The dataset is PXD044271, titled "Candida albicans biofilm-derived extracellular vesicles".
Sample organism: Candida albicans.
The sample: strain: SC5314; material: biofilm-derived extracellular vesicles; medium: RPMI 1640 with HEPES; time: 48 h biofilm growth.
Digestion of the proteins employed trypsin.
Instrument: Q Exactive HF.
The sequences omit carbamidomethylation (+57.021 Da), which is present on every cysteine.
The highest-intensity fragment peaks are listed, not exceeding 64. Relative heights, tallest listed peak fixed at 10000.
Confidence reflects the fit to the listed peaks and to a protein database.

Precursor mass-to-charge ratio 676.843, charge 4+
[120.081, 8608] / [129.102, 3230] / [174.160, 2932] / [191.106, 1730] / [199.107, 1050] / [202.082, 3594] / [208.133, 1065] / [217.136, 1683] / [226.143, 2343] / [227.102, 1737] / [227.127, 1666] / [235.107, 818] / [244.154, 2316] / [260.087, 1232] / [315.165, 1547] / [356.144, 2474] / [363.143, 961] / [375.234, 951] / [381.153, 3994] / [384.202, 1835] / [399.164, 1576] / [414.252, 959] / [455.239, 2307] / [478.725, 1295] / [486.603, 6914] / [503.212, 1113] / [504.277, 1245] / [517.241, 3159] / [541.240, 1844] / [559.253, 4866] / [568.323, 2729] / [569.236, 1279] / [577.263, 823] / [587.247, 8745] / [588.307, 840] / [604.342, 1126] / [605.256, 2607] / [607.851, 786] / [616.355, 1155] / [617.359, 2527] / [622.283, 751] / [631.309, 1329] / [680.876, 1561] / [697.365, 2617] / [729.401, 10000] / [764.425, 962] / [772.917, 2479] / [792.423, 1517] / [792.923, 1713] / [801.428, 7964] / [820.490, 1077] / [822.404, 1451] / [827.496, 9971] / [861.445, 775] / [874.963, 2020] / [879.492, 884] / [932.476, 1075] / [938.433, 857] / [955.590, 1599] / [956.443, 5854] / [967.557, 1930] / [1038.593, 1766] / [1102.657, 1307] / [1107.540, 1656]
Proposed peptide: VFHAIESGDFGSPEEFKPLIESIR
Confidence: 0.99
PTMs: none; Matched intensity: 57%; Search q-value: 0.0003; Residues the ladder does not order: V1-H3, S7-G8, P18-L19, S22-R24
Assigned peaks: 375.23 y_3, 504.28 y_4, 617.36 y_5, 827.50 y_7, 414.25 y_7^2, 955.59 y_8, 1102.66 y_9, 616.36 y_10^2, 680.88 y_11^2, 729.40 y_12^2, 486.60 y_12^3, 772.92 y_13^2, 801.43 y_14^2, 874.96 y_15^2, 932.48 y_16^2, 384.20 b_3, 455.24 b_4, 568.32 b_5, 697.37 b_6, 956.44 b_9, 478.73 b_9^2, 792.42 y_14-18^2, 938.43 b_9-18, 199.11 internal PE-28, 227.10 internal PE, 260.09 internal SGD, 356.14 internal PEE, 503.21 internal PEEF, 631.31 internal PEEFK, 120.08 F immonium, 792.92 y_14-18^2 13C